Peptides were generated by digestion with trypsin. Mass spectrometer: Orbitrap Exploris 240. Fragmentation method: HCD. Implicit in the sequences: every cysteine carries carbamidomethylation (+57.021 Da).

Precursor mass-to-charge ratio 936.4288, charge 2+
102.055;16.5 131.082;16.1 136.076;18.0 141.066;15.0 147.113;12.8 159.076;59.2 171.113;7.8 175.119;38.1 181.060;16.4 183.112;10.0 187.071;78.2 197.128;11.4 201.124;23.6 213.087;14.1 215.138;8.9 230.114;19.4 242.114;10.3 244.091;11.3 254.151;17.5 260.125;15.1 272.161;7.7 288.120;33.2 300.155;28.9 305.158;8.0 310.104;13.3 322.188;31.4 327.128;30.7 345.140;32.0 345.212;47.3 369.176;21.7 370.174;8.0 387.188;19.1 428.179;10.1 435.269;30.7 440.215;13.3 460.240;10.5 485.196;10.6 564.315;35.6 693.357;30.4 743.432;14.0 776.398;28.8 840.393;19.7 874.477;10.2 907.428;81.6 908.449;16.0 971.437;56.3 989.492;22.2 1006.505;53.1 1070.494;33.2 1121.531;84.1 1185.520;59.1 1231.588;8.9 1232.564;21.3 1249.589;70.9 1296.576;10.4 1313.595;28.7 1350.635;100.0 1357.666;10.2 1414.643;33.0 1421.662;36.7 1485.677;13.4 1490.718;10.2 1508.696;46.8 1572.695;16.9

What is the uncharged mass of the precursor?
1870.843 Da, where the mass equals 2 times (m/z − 1.00728).

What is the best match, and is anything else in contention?
GEISATQDVMM(+15.99)EEIFR (prob. 95%)

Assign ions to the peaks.
175.119: y1 | 322.188: y2 | 435.269: y3 | 564.315: y4 | 693.357: y5 | 840.393: y6 | 971.437: y7 | 1070.494: y8 | 1185.520: y9 | 1313.595: y10 | 1414.643: y11 | 1485.677: y12 | 1572.695: y13 | 187.071: b2 | 300.155: b3 | 387.188: b4 | 305.158: y2-NH3 | 776.398: y6-CH4SO | 1006.505: y8-CH4SO | 1121.531: y9-CH4SO | 1249.589: y10-CH4SO | 1296.576: y10-NH3 | 1350.635: y11-CH4SO | 369.176: b4-H2O | 440.215: b5-H2O | 159.076: a2 | 272.161: a3 | 242.114: internal-SAT-H2O | 260.125: internal-SAT | 327.128: internal-TQD-H2O | 345.140: internal-TQD | 102.055: imm. E

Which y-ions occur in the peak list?
y1, y2, y3, y4, y5, y6, y7, y8, y9, y10, y11, y12 and y13.

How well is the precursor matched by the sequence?
The mass error is -0.6 ppm, as the calculated m/z is 936.4293.

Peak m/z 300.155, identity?
The ion at m/z 300.155 is b3, corresponding to the first 3 residues (GEI), charge 1+.

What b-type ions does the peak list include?
b2, b3 and b4.